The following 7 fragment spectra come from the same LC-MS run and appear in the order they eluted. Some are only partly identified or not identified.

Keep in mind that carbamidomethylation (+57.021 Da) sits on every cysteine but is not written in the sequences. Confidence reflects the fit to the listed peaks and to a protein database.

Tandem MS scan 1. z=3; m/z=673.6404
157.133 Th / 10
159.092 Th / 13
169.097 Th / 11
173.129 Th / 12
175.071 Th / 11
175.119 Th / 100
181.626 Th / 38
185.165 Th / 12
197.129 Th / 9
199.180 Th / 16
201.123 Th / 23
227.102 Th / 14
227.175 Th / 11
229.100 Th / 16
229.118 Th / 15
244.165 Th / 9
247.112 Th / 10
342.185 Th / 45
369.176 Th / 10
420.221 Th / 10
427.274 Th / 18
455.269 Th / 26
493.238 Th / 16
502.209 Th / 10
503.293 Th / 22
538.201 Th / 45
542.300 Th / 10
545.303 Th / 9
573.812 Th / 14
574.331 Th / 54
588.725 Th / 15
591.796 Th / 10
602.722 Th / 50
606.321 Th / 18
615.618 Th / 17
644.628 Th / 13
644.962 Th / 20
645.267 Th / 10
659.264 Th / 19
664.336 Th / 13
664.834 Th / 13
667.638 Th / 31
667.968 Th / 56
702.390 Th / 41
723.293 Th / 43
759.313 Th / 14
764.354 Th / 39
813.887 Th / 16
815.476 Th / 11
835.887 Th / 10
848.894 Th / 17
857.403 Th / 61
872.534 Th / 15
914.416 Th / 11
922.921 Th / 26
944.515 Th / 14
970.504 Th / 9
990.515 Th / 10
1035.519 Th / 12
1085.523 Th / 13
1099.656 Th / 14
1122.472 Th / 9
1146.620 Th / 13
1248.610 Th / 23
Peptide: SSMSVTSLEDELQASIQR plus a calcium ion in place of two protons (+37.947 Da), site not determined (confidence 90%)
What each peak is:
157.133 Th / 10 unassigned
159.092 Th / 13 unassigned
169.097 Th / 11 unassigned
173.129 Th / 12 unassigned
175.071 Th / 11 b2
175.119 Th / 100 y1
181.626 Th / 38 unassigned
185.165 Th / 12 unassigned
197.129 Th / 9 unassigned
199.180 Th / 16 unassigned
201.123 Th / 23 unassigned
227.102 Th / 14 unassigned
227.175 Th / 11 unassigned
229.100 Th / 16 unassigned
229.118 Th / 15 unassigned
244.165 Th / 9 unassigned
247.112 Th / 10 unassigned
342.185 Th / 45 unassigned
369.176 Th / 10 unassigned
420.221 Th / 10 unassigned
427.274 Th / 18 unassigned
455.269 Th / 26 unassigned
493.238 Th / 16 unassigned
502.209 Th / 10 unassigned
503.293 Th / 22 y4
538.201 Th / 45 unassigned
542.300 Th / 10 unassigned
545.303 Th / 9 unassigned
573.812 Th / 14 unassigned
574.331 Th / 54 y5
588.725 Th / 15 unassigned
591.796 Th / 10 unassigned
602.722 Th / 50 unassigned
606.321 Th / 18 unassigned
615.618 Th / 17 y16 3+
644.628 Th / 13 y17 3+
644.962 Th / 20 y17 3+ M+1
645.267 Th / 10 unassigned
659.264 Th / 19 unassigned
664.336 Th / 13 unassigned
664.834 Th / 13 unassigned
667.638 Th / 31 precursor-H2O 3+
667.968 Th / 56 precursor-NH3 3+
702.390 Th / 41 y6
723.293 Th / 43 unassigned
759.313 Th / 14 unassigned
764.354 Th / 39 y13 2+
813.887 Th / 16 y14 2+
815.476 Th / 11 y7
835.887 Th / 10 unassigned
848.894 Th / 17 y15-NH3 2+
857.403 Th / 61 y15 2+
872.534 Th / 15 unassigned
914.416 Th / 11 y16-NH3 2+
922.921 Th / 26 y16 2+
944.515 Th / 14 y8
970.504 Th / 9 unassigned
990.515 Th / 10 unassigned
1035.519 Th / 12 unassigned
1085.523 Th / 13 unassigned
1099.656 Th / 14 unassigned
1122.472 Th / 9 unassigned
1146.620 Th / 13 unassigned
1248.610 Th / 23 unassigned

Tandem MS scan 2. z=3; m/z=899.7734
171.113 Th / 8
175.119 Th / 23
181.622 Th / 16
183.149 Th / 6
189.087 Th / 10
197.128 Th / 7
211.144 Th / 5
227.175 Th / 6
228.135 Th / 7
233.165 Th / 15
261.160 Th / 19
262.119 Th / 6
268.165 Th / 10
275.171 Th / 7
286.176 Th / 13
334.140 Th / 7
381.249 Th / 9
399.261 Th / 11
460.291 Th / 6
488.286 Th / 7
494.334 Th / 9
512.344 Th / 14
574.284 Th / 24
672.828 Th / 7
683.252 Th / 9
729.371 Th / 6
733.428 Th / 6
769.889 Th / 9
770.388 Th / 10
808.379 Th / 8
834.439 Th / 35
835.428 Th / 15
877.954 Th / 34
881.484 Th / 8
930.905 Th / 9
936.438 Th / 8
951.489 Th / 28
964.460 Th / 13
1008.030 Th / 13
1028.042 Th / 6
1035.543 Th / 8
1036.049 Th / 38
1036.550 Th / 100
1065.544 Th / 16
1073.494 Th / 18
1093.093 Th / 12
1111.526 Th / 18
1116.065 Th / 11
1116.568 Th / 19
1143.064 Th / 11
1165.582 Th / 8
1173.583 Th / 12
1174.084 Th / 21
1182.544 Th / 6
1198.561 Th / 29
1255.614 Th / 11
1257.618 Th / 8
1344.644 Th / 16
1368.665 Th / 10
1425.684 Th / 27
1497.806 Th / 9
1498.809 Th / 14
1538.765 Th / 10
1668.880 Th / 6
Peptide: STYDTDLFSPLLSAIHQGCGVRPY (confidence 99%)
Mods: only the fixed ones
Mass error: +2.9 ppm
Matched intensity: 31%
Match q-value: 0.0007
What each peak is:
171.113 Th / 8 unassigned
175.119 Th / 23 unassigned
181.622 Th / 16 unassigned
183.149 Th / 6 unassigned
189.087 Th / 10 b2
197.128 Th / 7 unassigned
211.144 Th / 5 unassigned
227.175 Th / 6 unassigned
228.135 Th / 7 unassigned
233.165 Th / 15 unassigned
261.160 Th / 19 unassigned
262.119 Th / 6 unassigned
268.165 Th / 10 unassigned
275.171 Th / 7 unassigned
286.176 Th / 13 unassigned
334.140 Th / 7 b3-H2O
381.249 Th / 9 unassigned
399.261 Th / 11 unassigned
460.291 Th / 6 unassigned
488.286 Th / 7 unassigned
494.334 Th / 9 unassigned
512.344 Th / 14 unassigned
574.284 Th / 24 unassigned
672.828 Th / 7 y12 2+
683.252 Th / 9 b6
729.371 Th / 6 y13 2+
733.428 Th / 6 unassigned
769.889 Th / 9 unassigned
770.388 Th / 10 unassigned
808.379 Th / 8 y7
834.439 Th / 35 y15 2+
835.428 Th / 15 unassigned
877.954 Th / 34 y16 2+
881.484 Th / 8 unassigned
930.905 Th / 9 unassigned
936.438 Th / 8 y8
951.489 Th / 28 y17 2+
964.460 Th / 13 unassigned
1008.030 Th / 13 y18 2+
1028.042 Th / 6 unassigned
1035.543 Th / 8 unassigned
1036.049 Th / 38 unassigned
1036.550 Th / 100 unassigned
1065.544 Th / 16 y19 2+
1073.494 Th / 18 y9
1093.093 Th / 12 unassigned
1111.526 Th / 18 unassigned
1116.065 Th / 11 y20 2+
1116.568 Th / 19 y20 2+ M+1
1143.064 Th / 11 unassigned
1165.582 Th / 8 unassigned
1173.583 Th / 12 y21 2+
1174.084 Th / 21 y21 2+ M+1
1182.544 Th / 6 unassigned
1198.561 Th / 29 unassigned
1255.614 Th / 11 unassigned
1257.618 Th / 8 y11
1344.644 Th / 16 y12
1368.665 Th / 10 unassigned
1425.684 Th / 27 unassigned
1497.806 Th / 9 unassigned
1498.809 Th / 14 unassigned
1538.765 Th / 10 unassigned
1668.880 Th / 6 unassigned

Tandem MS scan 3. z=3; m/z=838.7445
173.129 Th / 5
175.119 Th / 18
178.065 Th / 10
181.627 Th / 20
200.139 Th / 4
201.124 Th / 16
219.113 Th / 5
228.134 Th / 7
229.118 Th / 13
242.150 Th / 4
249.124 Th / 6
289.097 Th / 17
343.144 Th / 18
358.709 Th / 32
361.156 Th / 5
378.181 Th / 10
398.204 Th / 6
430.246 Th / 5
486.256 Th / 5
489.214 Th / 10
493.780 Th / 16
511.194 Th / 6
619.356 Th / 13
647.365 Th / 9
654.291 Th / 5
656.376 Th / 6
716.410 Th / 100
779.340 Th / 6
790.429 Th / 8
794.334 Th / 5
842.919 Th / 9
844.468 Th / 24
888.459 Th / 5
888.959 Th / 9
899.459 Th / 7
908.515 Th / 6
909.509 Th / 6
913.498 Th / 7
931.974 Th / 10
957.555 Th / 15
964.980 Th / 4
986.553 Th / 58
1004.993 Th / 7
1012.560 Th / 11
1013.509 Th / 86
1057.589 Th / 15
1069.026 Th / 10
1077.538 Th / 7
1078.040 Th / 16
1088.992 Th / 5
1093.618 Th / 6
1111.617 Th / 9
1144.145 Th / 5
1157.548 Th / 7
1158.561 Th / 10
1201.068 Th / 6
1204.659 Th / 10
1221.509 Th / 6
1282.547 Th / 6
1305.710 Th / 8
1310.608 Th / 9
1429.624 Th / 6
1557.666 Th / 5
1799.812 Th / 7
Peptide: LSCQPMLSLDDFQLQPPVTFR, carrying a sodium ion in place of a proton (+21.982 Da) at an undetermined site (confidence 90%)
What each peak is:
173.129 Th / 5 a2
175.119 Th / 18 y1
178.065 Th / 10 unassigned
181.627 Th / 20 unassigned
200.139 Th / 4 unassigned
201.124 Th / 16 b2
219.113 Th / 5 unassigned
228.134 Th / 7 unassigned
229.118 Th / 13 unassigned
242.150 Th / 4 int. QL
249.124 Th / 6 int. TF
289.097 Th / 17 int. CQ
343.144 Th / 18 b3-H2O
358.709 Th / 32 y6 2+
361.156 Th / 5 b3
378.181 Th / 10 unassigned
398.204 Th / 6 unassigned
430.246 Th / 5 unassigned
486.256 Th / 5 unassigned
489.214 Th / 10 b4
493.780 Th / 16 unassigned
511.194 Th / 6 unassigned
619.356 Th / 13 y5
647.365 Th / 9 unassigned
654.291 Th / 5 unassigned
656.376 Th / 6 unassigned
716.410 Th / 100 y6
779.340 Th / 6 unassigned
790.429 Th / 8 unassigned
794.334 Th / 5 unassigned
842.919 Th / 9 y14 2+
844.468 Th / 24 y7
888.459 Th / 5 unassigned
888.959 Th / 9 unassigned
899.459 Th / 7 y15 2+
908.515 Th / 6 unassigned
909.509 Th / 6 unassigned
913.498 Th / 7 unassigned
931.974 Th / 10 unassigned
957.555 Th / 15 y8
964.980 Th / 4 y16 2+
986.553 Th / 58 unassigned
1004.993 Th / 7 y17-NH3 2+
1012.560 Th / 11 unassigned
1013.509 Th / 86 y17 2+
1057.589 Th / 15 unassigned
1069.026 Th / 10 y18-NH3 2+
1077.538 Th / 7 y18 2+
1078.040 Th / 16 y18 2+ M+1
1088.992 Th / 5 unassigned
1093.618 Th / 6 unassigned
1111.617 Th / 9 unassigned
1144.145 Th / 5 unassigned
1157.548 Th / 7 y19 2+
1158.561 Th / 10 unassigned
1201.068 Th / 6 y20 2+
1204.659 Th / 10 unassigned
1221.509 Th / 6 unassigned
1282.547 Th / 6 b11
1305.710 Th / 8 unassigned
1310.608 Th / 9 unassigned
1429.624 Th / 6 b12
1557.666 Th / 5 b13
1799.812 Th / 7 unassigned

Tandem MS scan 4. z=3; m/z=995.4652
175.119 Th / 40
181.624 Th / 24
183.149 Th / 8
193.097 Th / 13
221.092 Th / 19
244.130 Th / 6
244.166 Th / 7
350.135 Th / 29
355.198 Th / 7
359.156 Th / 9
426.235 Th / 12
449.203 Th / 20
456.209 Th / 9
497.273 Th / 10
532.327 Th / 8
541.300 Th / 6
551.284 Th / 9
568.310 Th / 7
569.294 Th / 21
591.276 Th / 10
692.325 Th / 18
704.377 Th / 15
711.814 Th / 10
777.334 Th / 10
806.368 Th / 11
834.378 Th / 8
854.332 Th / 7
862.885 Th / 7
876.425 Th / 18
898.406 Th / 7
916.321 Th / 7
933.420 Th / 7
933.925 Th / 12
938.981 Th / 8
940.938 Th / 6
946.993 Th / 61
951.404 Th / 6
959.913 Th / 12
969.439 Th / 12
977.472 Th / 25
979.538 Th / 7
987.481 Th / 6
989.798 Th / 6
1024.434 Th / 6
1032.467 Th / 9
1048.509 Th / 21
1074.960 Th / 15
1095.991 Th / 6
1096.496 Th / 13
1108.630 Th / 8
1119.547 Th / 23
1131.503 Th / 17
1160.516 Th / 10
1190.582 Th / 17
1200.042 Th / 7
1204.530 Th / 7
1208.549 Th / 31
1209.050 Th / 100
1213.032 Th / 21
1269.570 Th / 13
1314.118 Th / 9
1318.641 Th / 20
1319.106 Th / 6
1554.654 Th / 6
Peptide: VGDSPIPGAGAYAEDMIGAAAATGDGDILMR and a sodium ion in place of a proton (+21.982 Da), position not fixed by the fragments (confidence 40%)
What each peak is:
175.119 Th / 40 y1
181.624 Th / 24 unassigned
183.149 Th / 8 unassigned
193.097 Th / 13 unassigned
221.092 Th / 19 unassigned
244.130 Th / 6 a3
244.166 Th / 7 unassigned
350.135 Th / 29 unassigned
355.198 Th / 7 unassigned
359.156 Th / 9 b4
426.235 Th / 12 unassigned
449.203 Th / 20 unassigned
456.209 Th / 9 b5
497.273 Th / 10 unassigned
532.327 Th / 8 y4
541.300 Th / 6 a6
551.284 Th / 9 b6-H2O
568.310 Th / 7 unassigned
569.294 Th / 21 b6
591.276 Th / 10 unassigned
692.325 Th / 18 unassigned
704.377 Th / 15 y6
711.814 Th / 10 unassigned
777.334 Th / 10 unassigned
806.368 Th / 11 unassigned
834.378 Th / 8 unassigned
854.332 Th / 7 unassigned
862.885 Th / 7 unassigned
876.425 Th / 18 y8
898.406 Th / 7 unassigned
916.321 Th / 7 unassigned
933.420 Th / 7 unassigned
933.925 Th / 12 unassigned
938.981 Th / 8 unassigned
940.938 Th / 6 unassigned
946.993 Th / 61 unassigned
951.404 Th / 6 unassigned
959.913 Th / 12 unassigned
969.439 Th / 12 unassigned
977.472 Th / 25 y9
979.538 Th / 7 unassigned
987.481 Th / 6 unassigned
989.798 Th / 6 unassigned
1024.434 Th / 6 unassigned
1032.467 Th / 9 unassigned
1048.509 Th / 21 y10
1074.960 Th / 15 unassigned
1095.991 Th / 6 y22 2+
1096.496 Th / 13 y22 2+ M+1
1108.630 Th / 8 unassigned
1119.547 Th / 23 y11
1131.503 Th / 17 y23 2+
1160.516 Th / 10 unassigned
1190.582 Th / 17 y12
1200.042 Th / 7 y25-NH3 2+
1204.530 Th / 7 unassigned
1208.549 Th / 31 y25 2+
1209.050 Th / 100 unassigned
1213.032 Th / 21 unassigned
1269.570 Th / 13 unassigned
1314.118 Th / 9 unassigned
1318.641 Th / 20 y14
1319.106 Th / 6 unassigned
1554.654 Th / 6 unassigned

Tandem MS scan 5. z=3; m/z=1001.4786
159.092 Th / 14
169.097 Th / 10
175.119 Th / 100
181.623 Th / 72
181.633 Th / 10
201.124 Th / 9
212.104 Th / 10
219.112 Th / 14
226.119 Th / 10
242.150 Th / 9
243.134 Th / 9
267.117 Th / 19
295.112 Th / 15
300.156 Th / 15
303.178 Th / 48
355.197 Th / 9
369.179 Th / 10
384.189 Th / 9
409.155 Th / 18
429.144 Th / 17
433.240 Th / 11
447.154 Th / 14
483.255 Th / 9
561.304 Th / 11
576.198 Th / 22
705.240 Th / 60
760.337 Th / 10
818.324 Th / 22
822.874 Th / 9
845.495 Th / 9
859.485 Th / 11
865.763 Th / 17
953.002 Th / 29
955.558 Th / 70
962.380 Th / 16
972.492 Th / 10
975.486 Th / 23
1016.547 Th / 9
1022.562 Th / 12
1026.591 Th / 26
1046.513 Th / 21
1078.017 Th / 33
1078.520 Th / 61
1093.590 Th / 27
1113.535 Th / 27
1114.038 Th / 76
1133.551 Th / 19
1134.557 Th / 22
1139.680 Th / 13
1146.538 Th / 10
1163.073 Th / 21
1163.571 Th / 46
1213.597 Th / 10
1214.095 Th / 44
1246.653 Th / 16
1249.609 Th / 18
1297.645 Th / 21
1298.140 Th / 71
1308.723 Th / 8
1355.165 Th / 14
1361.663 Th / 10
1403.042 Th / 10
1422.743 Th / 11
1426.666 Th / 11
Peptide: YMNPATVAPDAFDIIDLSAGGQLTTDQR + a sodium ion in place of a proton (+21.982 Da) (site open) (confidence 40%)
What each peak is:
159.092 Th / 14 unassigned
169.097 Th / 10 unassigned
175.119 Th / 100 y1
181.623 Th / 72 unassigned
181.633 Th / 10 unassigned
201.124 Th / 9 unassigned
212.104 Th / 10 unassigned
219.112 Th / 14 unassigned
226.119 Th / 10 unassigned
242.150 Th / 9 unassigned
243.134 Th / 9 unassigned
267.117 Th / 19 a2
295.112 Th / 15 b2
300.156 Th / 15 unassigned
303.178 Th / 48 y2
355.197 Th / 9 unassigned
369.179 Th / 10 unassigned
384.189 Th / 9 int. NPAT
409.155 Th / 18 b3
429.144 Th / 17 unassigned
433.240 Th / 11 unassigned
447.154 Th / 14 unassigned
483.255 Th / 9 unassigned
561.304 Th / 11 unassigned
576.198 Th / 22 unassigned
705.240 Th / 60 unassigned
760.337 Th / 10 b7-NH3
818.324 Th / 22 unassigned
822.874 Th / 9 unassigned
845.495 Th / 9 unassigned
859.485 Th / 11 unassigned
865.763 Th / 17 unassigned
953.002 Th / 29 unassigned
955.558 Th / 70 unassigned
962.380 Th / 16 unassigned
972.492 Th / 10 unassigned
975.486 Th / 23 y9
1016.547 Th / 9 unassigned
1022.562 Th / 12 unassigned
1026.591 Th / 26 unassigned
1046.513 Th / 21 y10
1078.017 Th / 33 y20 2+
1078.520 Th / 61 y20 2+ M+1
1093.590 Th / 27 unassigned
1113.535 Th / 27 y21 2+
1114.038 Th / 76 unassigned
1133.551 Th / 19 y11
1134.557 Th / 22 y11 M+1
1139.680 Th / 13 unassigned
1146.538 Th / 10 unassigned
1163.073 Th / 21 y22 2+
1163.571 Th / 46 y22 2+ M+1
1213.597 Th / 10 y23 2+
1214.095 Th / 44 unassigned
1246.653 Th / 16 y12
1249.609 Th / 18 unassigned
1297.645 Th / 21 y25 2+
1298.140 Th / 71 unassigned
1308.723 Th / 8 unassigned
1355.165 Th / 14 unassigned
1361.663 Th / 10 y13
1403.042 Th / 10 unassigned
1422.743 Th / 11 unassigned
1426.666 Th / 11 unassigned

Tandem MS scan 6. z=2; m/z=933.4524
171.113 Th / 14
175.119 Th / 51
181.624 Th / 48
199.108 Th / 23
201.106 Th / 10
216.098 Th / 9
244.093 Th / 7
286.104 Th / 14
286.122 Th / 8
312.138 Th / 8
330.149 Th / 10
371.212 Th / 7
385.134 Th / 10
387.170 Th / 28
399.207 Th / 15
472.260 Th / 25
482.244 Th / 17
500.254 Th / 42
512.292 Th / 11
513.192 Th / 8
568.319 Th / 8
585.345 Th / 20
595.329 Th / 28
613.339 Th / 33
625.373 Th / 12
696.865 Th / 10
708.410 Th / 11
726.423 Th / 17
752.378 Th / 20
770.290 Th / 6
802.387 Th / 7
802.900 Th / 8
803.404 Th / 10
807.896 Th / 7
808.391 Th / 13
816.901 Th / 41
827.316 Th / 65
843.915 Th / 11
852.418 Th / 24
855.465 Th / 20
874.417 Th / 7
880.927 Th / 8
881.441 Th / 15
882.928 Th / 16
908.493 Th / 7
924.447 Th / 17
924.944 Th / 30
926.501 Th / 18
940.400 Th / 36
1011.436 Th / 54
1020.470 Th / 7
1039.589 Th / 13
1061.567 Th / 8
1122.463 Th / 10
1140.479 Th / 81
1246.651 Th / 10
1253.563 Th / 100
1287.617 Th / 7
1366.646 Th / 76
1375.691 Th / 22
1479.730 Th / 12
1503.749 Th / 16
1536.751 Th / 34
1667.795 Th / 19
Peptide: TPMGLLLEALGQEQEAGS + a sodium ion in place of a proton (+21.982 Da) (site open) (confidence 90%)
What each peak is:
171.113 Th / 14 a2
175.119 Th / 51 unassigned
181.624 Th / 48 unassigned
199.108 Th / 23 b2
201.106 Th / 10 unassigned
216.098 Th / 9 y3-H2O
244.093 Th / 7 unassigned
286.104 Th / 14 unassigned
286.122 Th / 8 int. PMG
312.138 Th / 8 b3-H2O
330.149 Th / 10 b3
371.212 Th / 7 unassigned
385.134 Th / 10 y4
387.170 Th / 28 b4
399.207 Th / 15 int. PMGL
472.260 Th / 25 a5
482.244 Th / 17 b5-H2O
500.254 Th / 42 b5
512.292 Th / 11 int. PMGLL
513.192 Th / 8 y5
568.319 Th / 8 unassigned
585.345 Th / 20 a6
595.329 Th / 28 b6-H2O
613.339 Th / 33 b6
625.373 Th / 12 int. PMGLLL
696.865 Th / 10 unassigned
708.410 Th / 11 b7-H2O
726.423 Th / 17 b7
752.378 Th / 20 unassigned
770.290 Th / 6 y7
802.387 Th / 7 unassigned
802.900 Th / 8 unassigned
803.404 Th / 10 unassigned
807.896 Th / 7 unassigned
808.391 Th / 13 unassigned
816.901 Th / 41 unassigned
827.316 Th / 65 y8
843.915 Th / 11 unassigned
852.418 Th / 24 unassigned
855.465 Th / 20 b8
874.417 Th / 7 unassigned
880.927 Th / 8 unassigned
881.441 Th / 15 unassigned
882.928 Th / 16 unassigned
908.493 Th / 7 b9-H2O
924.447 Th / 17 precursor-H2O 2+
924.944 Th / 30 precursor-NH3 2+
926.501 Th / 18 b9
940.400 Th / 36 y9
1011.436 Th / 54 y10
1020.470 Th / 7 unassigned
1039.589 Th / 13 b10
1061.567 Th / 8 unassigned
1122.463 Th / 10 y11-H2O
1140.479 Th / 81 y11
1246.651 Th / 10 unassigned
1253.563 Th / 100 y12
1287.617 Th / 7 unassigned
1366.646 Th / 76 y13
1375.691 Th / 22 unassigned
1479.730 Th / 12 y14
1503.749 Th / 16 unassigned
1536.751 Th / 34 y15
1667.795 Th / 19 y16

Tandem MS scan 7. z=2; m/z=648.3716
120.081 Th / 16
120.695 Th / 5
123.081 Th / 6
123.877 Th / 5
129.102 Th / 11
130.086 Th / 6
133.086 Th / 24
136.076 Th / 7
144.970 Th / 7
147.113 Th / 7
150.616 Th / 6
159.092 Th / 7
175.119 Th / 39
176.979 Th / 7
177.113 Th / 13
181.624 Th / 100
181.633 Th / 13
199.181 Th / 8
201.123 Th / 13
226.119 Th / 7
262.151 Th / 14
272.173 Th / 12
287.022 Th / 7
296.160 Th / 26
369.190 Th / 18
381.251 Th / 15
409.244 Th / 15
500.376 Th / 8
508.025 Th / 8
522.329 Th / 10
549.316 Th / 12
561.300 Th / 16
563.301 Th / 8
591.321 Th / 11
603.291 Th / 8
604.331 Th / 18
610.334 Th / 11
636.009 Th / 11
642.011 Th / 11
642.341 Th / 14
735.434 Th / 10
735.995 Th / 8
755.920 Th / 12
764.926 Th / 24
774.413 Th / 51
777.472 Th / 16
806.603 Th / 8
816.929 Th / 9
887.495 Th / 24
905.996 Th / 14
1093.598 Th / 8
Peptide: [Formyl]-LGPLLNVLADSR (confidence 90%)
Mods: formylation on the N-terminus
Mass error: +3.2 ppm
Matched intensity: 31%
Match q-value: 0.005
What each peak is:
120.081 Th / 16 unassigned
120.695 Th / 5 unassigned
123.081 Th / 6 unassigned
123.877 Th / 5 unassigned
129.102 Th / 11 unassigned
130.086 Th / 6 unassigned
133.086 Th / 24 unassigned
136.076 Th / 7 unassigned
144.970 Th / 7 unassigned
147.113 Th / 7 unassigned
150.616 Th / 6 unassigned
159.092 Th / 7 unassigned
175.119 Th / 39 y1
176.979 Th / 7 unassigned
177.113 Th / 13 unassigned
181.624 Th / 100 unassigned
181.633 Th / 13 unassigned
199.181 Th / 8 unassigned
201.123 Th / 13 unassigned
226.119 Th / 7 unassigned
262.151 Th / 14 y2
272.173 Th / 12 unassigned
287.022 Th / 7 unassigned
296.160 Th / 26 b3
369.190 Th / 18 unassigned
381.251 Th / 15 a4
409.244 Th / 15 b4
500.376 Th / 8 unassigned
508.025 Th / 8 unassigned
522.329 Th / 10 b5
549.316 Th / 12 y10 2+
561.300 Th / 16 y5
563.301 Th / 8 unassigned
591.321 Th / 11 unassigned
603.291 Th / 8 unassigned
604.331 Th / 18 unassigned
610.334 Th / 11 unassigned
636.009 Th / 11 unassigned
642.011 Th / 11 unassigned
642.341 Th / 14 unassigned
735.434 Th / 10 b7
735.995 Th / 8 unassigned
755.920 Th / 12 unassigned
764.926 Th / 24 unassigned
774.413 Th / 51 y7
777.472 Th / 16 unassigned
806.603 Th / 8 unassigned
816.929 Th / 9 unassigned
887.495 Th / 24 y8
905.996 Th / 14 unassigned
1093.598 Th / 8 unassigned

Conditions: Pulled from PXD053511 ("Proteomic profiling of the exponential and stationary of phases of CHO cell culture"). The sample is from Cricetulus griseus. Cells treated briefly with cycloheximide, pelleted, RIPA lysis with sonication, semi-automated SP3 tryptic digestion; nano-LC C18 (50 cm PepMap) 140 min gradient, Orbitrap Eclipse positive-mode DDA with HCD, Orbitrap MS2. Sample conditions: strain: CHO-K1GS (non-antibody producing); material: cell pellet; medium: CD FortiCHO with 4 mM L-glutamine; treatment: cycloheximide before harvest; dose: 100 µg/ml for 5 min; time: 96 h (exponential phase). Proteins were cut into peptides with trypsin. The instrument in this experiment was Orbitrap Eclipse; ions were fragmented by HCD.